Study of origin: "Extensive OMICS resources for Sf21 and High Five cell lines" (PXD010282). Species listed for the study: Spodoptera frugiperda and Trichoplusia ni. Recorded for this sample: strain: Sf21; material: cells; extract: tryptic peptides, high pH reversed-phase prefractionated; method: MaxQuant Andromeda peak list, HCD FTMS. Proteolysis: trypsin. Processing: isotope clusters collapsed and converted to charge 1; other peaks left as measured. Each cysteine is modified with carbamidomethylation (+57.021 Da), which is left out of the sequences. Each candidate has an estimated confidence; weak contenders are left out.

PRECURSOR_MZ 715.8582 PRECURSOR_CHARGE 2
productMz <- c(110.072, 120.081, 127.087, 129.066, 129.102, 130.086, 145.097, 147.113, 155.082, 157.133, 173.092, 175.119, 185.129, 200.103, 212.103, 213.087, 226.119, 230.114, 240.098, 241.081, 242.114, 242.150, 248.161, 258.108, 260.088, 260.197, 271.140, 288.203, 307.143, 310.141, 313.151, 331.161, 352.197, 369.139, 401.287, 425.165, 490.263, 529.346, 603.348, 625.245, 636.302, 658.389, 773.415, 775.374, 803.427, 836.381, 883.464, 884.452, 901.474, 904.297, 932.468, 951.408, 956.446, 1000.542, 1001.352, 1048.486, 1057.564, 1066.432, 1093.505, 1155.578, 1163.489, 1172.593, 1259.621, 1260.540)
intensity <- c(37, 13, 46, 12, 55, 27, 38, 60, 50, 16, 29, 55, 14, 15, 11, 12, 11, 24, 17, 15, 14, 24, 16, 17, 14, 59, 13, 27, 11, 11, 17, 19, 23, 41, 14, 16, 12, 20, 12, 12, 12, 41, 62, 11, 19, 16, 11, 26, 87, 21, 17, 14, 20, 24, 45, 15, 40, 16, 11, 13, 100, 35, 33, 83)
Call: QEQLEAELNQTK
Reliability: 95%
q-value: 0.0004; Neutral mass: 1429.702 Da
Peaks accounted for: y1 at 147.113, y1-18 at 129.102, b3-17 at 369.139, y1-17 at 130.086, a2 at 230.114, y7 at 803.427, y8 at 932.468, b2 at 258.108, b2-18 at 240.098, y2 at 248.161, b2-17 at 241.081, y4 at 490.263, y5 at 603.348
Probable co-eluting peptide: ATSNGVQDEQIIR [z=2] - b2 at 173.092, y1 at 175.119, y2 at 288.203, y3 at 401.287, y4 at 529.346, y5 at 658.389, y6 at 773.415, y7 at 901.474, y8 at 1000.542, y9 at 1057.564